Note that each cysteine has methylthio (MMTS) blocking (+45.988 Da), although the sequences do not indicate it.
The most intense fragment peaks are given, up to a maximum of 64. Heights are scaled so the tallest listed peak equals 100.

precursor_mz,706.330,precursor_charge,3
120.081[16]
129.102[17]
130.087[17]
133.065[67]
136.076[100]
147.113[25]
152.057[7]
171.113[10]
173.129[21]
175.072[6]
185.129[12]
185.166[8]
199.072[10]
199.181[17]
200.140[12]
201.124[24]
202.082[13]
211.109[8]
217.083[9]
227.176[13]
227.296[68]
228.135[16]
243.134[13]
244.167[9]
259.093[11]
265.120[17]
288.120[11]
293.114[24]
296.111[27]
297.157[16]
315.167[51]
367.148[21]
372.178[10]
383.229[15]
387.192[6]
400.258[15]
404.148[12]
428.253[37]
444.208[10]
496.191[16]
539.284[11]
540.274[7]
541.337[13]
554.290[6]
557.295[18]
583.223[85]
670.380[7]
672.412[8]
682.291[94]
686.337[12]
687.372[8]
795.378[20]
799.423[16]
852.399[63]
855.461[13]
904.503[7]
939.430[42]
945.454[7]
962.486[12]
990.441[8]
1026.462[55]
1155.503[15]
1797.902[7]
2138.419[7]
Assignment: ISNLLEEYESSGLVSEACK
Confidence: 99%
Could also be: none found
Molecular formula: C89H145N21O34S2
Monoisotopic mass: 2115.9704 Da
Share of listed intensity explained: 75%
Bond coverage: 17 of 18
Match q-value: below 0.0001
Observed mass: 2115.968 Da
Annotation:
y(1)-H2O 129.102
y(1)-NH3 130.087
imm. Y 136.076
y(1) 147.113
int. GL 171.113
a(2) 173.129
int. SS 175.072
int. ES-H2O 199.072
int. LL-CO 199.181
int. NL-CO 200.140
b(2) 201.124
int. SN 202.082
int. ES 217.083
int. LL 227.176
int. NL 228.135
int. LE 243.134
int. EE 259.093
int. EY-CO 265.120
int. SEA 288.120
int. EY 293.114
y(2) 296.111
b(3)-H2O 297.157
b(3) 315.167
y(3) 367.148
int. LEE 372.178
int. VSEA 387.192
a(4) 400.258
b(4) 428.253
y(4) 496.191
b(5) 541.337
y(5) 583.223
b(6) 670.380
y(6) 682.291
y(7) 795.378
b(7) 799.423
y(8) 852.399
y(9) 939.430
b(8)-NH3 945.454
b(8) 962.486
y(10) 1026.462
y(11) 1155.503

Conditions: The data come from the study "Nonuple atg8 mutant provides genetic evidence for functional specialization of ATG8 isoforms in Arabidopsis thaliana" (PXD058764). The sample material stems from Arabidopsis thaliana. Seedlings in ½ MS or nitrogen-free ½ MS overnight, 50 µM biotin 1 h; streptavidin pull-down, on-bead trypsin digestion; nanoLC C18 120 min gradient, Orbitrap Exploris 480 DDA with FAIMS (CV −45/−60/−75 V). Experimental condition: strain: Col-0; material: seedlings, 7-day-old; extract: streptavidin pull-down of biotinylated proteins, on-bead trypsin digest. For digestion, trypsin was used. Data were collected with HCD fragmentation on Orbitrap Exploris 480.